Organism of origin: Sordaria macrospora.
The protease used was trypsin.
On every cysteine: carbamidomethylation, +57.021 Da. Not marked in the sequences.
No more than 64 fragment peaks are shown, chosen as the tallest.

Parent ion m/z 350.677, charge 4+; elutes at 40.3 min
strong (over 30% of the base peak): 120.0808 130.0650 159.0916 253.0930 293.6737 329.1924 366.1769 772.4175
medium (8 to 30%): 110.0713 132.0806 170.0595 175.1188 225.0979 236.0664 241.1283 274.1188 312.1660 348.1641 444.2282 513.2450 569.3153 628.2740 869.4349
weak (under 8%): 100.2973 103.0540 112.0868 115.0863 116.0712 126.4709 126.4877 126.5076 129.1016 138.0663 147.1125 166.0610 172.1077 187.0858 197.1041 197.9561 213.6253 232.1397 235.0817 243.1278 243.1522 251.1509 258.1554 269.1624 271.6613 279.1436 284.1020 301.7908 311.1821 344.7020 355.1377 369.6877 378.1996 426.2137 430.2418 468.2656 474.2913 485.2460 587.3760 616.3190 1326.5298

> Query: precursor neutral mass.
1398.679 Da, i.e. (m/z − 1.00728) × 4.

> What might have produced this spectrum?
DHLFDWTRPGR
Confidence: 0.99

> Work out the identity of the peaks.
y1	175.1188
y2	232.1397
y3	329.1924
y4++	243.1522
y5++	293.6737
y6	772.4175
y7++	444.2282
b2	253.0930
b3	366.1769
b4	513.2450
b5	628.2740
y3-H2O	311.1821
y3-NH3	312.1660
y4-NH3	468.2656
y5-NH3	569.3153
y6-NH3++	378.1996
y7-H2O	869.4349
b2-H2O	235.0817
b3-H2O	348.1641
a2	225.0979
HL internal	251.1509
TR internal	258.1554
imm(H)	110.0713
imm(R-NH3)	112.0868
imm(F)	120.0808
imm(W)	159.0916

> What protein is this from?
Linoleate diol synthase (SMACR_09193, A0A8S9A3N1), residues 696 to 706.